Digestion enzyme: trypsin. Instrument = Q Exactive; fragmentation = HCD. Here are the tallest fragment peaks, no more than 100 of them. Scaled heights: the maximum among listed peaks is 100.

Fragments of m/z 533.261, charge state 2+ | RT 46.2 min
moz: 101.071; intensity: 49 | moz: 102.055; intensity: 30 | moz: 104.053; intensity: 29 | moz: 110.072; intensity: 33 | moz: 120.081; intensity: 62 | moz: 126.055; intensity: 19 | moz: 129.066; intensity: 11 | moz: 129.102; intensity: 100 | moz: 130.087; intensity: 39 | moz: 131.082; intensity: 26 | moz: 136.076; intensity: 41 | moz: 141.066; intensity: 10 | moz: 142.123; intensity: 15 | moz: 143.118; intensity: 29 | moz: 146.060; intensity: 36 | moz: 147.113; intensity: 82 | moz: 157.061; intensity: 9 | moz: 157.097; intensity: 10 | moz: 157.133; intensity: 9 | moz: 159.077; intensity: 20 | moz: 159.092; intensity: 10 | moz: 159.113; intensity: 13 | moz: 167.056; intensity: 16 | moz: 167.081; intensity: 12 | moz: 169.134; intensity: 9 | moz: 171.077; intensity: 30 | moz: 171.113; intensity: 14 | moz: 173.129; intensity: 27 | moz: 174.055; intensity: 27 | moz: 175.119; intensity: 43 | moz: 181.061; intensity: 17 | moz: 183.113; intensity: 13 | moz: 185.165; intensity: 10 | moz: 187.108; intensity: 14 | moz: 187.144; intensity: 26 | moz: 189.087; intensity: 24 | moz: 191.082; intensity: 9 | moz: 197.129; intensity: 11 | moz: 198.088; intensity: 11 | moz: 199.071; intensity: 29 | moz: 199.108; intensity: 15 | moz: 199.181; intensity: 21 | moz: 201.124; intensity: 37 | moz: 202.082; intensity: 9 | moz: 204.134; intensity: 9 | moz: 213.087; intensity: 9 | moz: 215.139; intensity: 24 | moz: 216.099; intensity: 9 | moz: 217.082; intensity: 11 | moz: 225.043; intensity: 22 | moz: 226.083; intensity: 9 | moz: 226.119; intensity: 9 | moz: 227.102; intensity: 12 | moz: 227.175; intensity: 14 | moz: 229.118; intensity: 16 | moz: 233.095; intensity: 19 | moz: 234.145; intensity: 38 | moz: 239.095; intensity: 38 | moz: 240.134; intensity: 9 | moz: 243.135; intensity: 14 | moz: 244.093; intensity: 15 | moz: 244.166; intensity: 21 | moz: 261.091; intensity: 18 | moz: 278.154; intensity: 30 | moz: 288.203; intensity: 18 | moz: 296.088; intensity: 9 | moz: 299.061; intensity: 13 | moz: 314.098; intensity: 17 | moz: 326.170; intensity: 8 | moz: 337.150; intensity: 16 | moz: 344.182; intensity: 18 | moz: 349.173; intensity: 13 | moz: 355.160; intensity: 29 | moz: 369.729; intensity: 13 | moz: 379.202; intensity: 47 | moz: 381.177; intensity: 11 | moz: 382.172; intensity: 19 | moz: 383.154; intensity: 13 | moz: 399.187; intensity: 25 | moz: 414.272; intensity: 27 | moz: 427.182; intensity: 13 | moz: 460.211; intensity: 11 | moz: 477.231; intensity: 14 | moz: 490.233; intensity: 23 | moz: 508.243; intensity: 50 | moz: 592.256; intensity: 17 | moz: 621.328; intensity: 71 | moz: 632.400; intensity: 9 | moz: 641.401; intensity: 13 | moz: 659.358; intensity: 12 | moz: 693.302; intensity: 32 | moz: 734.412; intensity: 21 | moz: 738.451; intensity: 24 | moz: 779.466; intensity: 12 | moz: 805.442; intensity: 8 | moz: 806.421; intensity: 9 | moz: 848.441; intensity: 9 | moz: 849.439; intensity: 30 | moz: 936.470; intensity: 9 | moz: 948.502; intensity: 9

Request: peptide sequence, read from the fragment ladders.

For the precursor at m/z 533.261 in charge state 2+, the neutral mass is 1064.507 Da.

Start at 19.018 (water plus a proton) and follow the y series from the C-terminus:
y1 147.113: +128.095 = K
y2 278.154: +131.041 = M
y3 379.202: +101.048 = T
y4 508.243: +129.041 = E
y5 621.328: +113.085 = L/I
y6 734.412: +113.084 = L/I
y7 849.439: +115.027 = D
y8 936.470: +87.031 = S
Taking the last y ion from MH+ leaves 129.04 = E

We match the spectrum to ESDLLETMK, calculated mass 1064.506 Da. These steps cannot tell L from I.

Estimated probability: 99%
Assignments: 147.113 is y1, 278.154 is y2, 379.202 is y3, 508.243 is y4, 621.328 is y5, 734.412 is y6, 849.439 is y7, 936.470 is y8, 217.082 is b2, 129.102 is y1-H2O, 130.087 is y1-NH3, 490.233 is y4-H2O, 199.071 is b2-H2O, 314.098 is b3-H2O, 427.182 is b4-H2O, 102.055 is a1, 189.087 is a2, 326.170 is int LET-H2O, 344.182 is int LET, 104.053 is imm(M)